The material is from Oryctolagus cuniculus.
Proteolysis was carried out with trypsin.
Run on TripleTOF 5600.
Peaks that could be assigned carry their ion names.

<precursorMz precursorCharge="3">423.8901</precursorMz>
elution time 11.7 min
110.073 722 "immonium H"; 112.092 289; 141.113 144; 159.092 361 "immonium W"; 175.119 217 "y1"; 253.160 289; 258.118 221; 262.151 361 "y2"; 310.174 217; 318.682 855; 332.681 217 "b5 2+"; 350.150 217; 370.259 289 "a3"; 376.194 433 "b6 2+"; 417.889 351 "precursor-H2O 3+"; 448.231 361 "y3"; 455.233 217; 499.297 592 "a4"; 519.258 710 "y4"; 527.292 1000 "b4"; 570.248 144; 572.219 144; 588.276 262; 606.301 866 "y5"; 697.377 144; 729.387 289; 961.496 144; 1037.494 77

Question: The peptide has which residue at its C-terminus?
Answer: R = arginine.

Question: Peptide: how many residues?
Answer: The peptide has 10 residues.

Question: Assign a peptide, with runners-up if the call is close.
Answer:
1. LRQEHSAWSR 0.90

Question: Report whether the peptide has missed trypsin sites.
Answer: 1 missed, following R2.